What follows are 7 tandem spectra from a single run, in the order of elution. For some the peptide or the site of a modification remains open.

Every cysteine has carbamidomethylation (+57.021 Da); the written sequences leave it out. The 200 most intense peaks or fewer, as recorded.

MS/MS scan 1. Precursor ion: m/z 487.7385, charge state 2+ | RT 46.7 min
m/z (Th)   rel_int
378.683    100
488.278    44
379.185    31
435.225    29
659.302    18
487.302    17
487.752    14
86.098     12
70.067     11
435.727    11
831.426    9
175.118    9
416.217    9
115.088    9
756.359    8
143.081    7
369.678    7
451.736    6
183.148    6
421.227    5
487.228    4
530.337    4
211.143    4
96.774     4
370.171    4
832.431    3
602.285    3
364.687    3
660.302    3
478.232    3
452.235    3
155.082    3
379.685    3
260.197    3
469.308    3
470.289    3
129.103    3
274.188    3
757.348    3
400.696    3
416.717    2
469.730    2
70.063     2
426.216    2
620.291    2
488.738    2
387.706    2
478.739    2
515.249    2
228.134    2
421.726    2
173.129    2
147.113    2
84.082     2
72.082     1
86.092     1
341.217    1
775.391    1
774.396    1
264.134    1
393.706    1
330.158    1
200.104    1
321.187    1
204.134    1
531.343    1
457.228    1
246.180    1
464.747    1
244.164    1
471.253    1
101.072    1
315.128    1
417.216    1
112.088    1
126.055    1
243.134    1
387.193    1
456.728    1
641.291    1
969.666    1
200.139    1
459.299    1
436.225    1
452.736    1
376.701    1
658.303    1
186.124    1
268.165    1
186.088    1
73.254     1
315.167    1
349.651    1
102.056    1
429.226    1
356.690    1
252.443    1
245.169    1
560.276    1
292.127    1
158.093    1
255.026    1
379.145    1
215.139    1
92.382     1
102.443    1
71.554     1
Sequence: not identified

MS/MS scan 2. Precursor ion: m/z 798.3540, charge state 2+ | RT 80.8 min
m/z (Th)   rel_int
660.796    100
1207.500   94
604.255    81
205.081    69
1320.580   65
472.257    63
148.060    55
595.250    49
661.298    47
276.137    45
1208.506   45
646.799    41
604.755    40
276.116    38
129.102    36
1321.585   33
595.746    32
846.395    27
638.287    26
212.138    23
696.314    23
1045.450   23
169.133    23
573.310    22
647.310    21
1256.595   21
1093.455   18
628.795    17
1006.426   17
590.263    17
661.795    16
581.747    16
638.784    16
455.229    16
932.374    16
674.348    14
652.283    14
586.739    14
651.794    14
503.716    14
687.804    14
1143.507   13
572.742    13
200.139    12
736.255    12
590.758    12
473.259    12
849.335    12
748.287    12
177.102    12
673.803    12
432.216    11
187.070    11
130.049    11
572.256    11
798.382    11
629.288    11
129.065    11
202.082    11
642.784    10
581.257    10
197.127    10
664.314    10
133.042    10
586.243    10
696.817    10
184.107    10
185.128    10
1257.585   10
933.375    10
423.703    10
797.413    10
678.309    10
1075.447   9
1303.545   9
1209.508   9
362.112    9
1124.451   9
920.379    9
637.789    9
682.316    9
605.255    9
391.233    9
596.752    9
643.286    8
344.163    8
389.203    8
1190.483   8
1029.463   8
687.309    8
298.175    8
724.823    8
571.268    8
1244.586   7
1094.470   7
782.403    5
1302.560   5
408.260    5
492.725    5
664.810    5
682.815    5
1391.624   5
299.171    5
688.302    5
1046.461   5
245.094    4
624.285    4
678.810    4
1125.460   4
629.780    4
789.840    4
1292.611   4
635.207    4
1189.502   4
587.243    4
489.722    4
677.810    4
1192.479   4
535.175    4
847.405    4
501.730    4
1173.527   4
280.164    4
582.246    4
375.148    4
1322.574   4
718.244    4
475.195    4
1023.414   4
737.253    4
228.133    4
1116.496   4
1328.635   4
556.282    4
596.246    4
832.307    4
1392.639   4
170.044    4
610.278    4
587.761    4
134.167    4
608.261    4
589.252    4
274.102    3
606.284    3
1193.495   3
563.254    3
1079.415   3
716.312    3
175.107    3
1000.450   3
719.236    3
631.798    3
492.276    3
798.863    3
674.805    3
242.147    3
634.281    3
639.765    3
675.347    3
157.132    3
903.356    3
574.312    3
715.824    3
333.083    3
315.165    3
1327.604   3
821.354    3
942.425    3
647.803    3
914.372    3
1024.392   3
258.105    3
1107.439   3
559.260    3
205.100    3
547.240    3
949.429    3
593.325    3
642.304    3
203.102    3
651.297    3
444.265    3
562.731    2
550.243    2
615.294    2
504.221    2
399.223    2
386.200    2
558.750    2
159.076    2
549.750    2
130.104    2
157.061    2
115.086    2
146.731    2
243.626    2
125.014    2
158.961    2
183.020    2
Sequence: not identified

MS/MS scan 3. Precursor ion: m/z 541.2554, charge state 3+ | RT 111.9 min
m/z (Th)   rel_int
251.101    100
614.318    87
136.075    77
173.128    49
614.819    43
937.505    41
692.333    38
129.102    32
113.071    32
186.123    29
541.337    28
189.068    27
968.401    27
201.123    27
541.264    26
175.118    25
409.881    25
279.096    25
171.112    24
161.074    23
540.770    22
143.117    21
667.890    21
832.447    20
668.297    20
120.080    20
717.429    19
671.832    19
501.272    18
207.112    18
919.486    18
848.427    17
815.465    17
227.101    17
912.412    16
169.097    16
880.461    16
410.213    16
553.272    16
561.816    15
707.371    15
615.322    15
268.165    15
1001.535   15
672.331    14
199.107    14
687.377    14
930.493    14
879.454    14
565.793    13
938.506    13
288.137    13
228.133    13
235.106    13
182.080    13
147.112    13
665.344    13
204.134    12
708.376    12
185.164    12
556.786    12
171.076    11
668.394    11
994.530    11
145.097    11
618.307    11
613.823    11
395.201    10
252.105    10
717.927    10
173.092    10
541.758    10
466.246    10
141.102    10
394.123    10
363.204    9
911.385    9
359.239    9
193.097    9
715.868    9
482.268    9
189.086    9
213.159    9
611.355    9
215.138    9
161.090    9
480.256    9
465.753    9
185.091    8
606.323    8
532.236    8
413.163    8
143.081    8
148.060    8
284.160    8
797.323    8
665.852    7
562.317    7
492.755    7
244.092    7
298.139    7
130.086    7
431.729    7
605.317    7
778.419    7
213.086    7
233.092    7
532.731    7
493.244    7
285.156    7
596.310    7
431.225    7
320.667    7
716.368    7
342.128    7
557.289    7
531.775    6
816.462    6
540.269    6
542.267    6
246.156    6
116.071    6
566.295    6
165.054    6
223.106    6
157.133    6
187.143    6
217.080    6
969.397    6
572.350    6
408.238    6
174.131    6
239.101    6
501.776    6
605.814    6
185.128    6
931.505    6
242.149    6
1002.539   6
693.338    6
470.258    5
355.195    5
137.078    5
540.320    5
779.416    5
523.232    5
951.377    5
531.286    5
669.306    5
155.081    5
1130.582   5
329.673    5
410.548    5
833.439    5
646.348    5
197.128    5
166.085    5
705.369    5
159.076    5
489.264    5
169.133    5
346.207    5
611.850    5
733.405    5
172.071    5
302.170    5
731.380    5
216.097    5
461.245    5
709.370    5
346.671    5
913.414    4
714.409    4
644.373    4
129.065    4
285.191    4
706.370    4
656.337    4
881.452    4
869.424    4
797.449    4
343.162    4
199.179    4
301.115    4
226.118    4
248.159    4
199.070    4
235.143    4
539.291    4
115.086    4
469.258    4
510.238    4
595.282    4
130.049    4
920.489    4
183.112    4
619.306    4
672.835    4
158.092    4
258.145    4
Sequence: unassigned

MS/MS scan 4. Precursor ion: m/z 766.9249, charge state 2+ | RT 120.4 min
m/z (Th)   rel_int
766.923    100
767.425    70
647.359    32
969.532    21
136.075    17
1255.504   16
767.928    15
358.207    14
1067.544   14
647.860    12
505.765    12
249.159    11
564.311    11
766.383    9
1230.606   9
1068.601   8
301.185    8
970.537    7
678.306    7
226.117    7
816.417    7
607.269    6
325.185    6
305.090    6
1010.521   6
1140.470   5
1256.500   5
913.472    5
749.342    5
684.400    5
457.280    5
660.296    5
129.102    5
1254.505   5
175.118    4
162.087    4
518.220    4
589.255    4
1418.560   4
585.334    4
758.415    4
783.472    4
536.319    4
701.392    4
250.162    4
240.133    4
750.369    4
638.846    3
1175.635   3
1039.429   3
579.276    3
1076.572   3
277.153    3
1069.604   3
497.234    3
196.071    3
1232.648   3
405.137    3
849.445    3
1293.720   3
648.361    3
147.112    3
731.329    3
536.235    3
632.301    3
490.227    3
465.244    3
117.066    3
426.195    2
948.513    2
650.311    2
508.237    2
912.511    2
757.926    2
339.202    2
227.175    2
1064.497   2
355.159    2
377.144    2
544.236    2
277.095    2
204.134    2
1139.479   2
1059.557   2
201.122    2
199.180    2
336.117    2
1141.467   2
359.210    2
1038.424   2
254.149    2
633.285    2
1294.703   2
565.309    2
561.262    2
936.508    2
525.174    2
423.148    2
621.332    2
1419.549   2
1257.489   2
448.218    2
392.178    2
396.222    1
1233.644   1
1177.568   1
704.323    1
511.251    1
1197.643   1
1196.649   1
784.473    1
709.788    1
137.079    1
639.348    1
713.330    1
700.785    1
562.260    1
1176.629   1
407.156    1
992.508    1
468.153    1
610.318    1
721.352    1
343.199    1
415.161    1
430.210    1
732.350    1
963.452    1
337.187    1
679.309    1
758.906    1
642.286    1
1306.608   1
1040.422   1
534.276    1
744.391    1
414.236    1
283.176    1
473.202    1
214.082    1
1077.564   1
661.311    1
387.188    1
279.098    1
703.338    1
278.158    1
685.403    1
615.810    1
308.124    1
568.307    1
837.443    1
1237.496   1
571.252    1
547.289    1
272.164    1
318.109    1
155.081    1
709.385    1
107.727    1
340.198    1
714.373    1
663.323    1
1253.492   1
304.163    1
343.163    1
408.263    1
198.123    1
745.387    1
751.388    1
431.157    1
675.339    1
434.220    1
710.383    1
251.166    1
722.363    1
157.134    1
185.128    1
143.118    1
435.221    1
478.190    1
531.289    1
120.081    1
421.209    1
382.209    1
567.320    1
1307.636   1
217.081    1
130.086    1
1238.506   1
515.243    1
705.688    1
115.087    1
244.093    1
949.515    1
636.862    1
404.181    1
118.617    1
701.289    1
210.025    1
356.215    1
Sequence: unassigned

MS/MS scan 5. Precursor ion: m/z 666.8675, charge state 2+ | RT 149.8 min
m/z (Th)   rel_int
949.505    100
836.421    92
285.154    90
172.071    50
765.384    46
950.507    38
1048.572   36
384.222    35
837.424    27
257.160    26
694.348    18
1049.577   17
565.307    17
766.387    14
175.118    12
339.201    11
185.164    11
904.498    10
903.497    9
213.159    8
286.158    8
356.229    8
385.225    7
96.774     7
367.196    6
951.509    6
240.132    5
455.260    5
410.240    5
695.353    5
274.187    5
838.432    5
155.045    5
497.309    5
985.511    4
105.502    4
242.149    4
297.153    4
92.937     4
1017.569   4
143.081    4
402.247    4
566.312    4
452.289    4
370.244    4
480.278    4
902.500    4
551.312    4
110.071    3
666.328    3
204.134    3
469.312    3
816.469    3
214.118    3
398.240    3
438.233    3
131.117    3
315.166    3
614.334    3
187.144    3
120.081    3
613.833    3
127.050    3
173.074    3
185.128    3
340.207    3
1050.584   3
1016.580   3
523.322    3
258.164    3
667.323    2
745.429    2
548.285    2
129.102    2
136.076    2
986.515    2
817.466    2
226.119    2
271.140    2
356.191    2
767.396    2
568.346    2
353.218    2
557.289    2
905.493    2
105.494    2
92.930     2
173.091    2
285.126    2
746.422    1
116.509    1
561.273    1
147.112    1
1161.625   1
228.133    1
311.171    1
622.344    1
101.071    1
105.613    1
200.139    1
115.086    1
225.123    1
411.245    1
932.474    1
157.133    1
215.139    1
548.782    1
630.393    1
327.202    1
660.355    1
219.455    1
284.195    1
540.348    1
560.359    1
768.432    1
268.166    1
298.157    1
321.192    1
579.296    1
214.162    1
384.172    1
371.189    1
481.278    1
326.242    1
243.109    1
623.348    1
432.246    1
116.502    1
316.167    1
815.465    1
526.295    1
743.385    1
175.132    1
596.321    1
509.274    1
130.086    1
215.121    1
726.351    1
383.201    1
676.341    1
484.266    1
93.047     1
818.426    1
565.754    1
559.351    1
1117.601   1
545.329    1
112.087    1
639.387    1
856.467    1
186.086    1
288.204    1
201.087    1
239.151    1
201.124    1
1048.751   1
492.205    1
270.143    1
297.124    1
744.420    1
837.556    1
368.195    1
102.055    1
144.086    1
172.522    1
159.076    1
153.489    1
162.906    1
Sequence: none found

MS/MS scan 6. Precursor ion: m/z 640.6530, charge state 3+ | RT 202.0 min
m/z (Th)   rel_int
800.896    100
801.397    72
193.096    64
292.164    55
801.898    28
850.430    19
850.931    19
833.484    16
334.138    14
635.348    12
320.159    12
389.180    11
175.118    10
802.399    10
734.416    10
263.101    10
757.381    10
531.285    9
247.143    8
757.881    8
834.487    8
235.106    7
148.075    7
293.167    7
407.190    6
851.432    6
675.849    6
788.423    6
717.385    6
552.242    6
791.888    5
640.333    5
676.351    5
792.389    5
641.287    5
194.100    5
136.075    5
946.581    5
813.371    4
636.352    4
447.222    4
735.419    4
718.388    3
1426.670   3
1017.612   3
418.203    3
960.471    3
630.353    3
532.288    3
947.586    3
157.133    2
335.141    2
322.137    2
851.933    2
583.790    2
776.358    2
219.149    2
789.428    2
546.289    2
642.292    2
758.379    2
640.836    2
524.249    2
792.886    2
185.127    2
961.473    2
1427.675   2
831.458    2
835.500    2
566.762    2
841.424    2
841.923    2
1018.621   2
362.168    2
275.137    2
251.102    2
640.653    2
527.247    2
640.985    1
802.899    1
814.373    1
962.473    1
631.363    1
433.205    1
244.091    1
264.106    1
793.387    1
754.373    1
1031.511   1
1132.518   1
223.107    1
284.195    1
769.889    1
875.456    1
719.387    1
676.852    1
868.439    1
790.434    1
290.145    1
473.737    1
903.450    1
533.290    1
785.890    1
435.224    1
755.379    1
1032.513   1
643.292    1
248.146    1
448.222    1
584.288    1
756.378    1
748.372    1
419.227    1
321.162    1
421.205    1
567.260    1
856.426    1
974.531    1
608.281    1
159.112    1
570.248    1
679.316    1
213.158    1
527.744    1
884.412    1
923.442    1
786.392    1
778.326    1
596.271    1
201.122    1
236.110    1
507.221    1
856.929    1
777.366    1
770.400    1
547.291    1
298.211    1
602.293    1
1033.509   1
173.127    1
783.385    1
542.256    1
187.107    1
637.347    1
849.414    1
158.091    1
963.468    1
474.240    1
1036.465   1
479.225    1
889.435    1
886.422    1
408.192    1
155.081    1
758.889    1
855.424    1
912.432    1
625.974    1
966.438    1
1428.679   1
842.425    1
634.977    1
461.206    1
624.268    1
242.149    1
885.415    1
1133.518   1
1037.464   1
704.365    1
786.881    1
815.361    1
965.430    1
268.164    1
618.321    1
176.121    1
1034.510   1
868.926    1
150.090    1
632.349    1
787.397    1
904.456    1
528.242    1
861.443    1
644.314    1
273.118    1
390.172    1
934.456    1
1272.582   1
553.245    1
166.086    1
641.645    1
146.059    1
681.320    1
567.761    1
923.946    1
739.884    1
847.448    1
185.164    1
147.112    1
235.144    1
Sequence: unknown

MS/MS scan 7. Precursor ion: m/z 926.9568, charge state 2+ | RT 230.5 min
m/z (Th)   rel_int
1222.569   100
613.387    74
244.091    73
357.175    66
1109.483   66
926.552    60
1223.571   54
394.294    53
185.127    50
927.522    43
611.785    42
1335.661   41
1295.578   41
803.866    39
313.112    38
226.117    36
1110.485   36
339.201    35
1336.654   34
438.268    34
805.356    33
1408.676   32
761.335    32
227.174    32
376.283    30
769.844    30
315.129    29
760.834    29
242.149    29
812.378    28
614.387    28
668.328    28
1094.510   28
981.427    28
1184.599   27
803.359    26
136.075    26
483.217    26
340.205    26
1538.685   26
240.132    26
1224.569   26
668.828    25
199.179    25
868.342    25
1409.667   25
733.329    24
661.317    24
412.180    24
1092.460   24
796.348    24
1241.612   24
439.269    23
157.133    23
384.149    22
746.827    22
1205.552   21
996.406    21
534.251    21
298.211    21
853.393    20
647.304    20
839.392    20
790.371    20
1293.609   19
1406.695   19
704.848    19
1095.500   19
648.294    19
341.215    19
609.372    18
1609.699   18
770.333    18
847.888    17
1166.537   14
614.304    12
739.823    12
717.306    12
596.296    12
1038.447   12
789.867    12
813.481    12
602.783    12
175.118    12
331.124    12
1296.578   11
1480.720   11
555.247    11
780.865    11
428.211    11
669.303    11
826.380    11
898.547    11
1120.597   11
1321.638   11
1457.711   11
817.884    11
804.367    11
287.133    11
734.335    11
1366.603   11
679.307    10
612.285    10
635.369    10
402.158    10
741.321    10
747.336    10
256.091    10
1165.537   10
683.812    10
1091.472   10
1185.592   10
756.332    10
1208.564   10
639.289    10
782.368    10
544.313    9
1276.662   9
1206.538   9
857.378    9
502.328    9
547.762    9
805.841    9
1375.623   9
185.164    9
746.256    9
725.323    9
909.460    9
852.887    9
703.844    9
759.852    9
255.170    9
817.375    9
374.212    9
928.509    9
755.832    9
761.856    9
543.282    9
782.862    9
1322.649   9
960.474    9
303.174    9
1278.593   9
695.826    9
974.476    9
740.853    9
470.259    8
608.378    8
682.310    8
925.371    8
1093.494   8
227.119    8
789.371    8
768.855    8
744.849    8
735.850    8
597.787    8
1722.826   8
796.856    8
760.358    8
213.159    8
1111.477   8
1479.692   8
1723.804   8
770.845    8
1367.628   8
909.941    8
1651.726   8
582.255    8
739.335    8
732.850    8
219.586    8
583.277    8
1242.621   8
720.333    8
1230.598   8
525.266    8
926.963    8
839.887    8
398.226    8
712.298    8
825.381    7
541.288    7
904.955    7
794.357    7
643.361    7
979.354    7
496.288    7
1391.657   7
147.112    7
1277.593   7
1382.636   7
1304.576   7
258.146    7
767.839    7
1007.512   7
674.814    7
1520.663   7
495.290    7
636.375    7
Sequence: no reliable match

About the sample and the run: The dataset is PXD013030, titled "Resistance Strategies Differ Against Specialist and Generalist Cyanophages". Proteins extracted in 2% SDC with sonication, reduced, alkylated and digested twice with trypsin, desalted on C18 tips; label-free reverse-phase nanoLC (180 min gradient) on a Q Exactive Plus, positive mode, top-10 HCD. Protein cleavage by trypsin. Fragmented using HCD.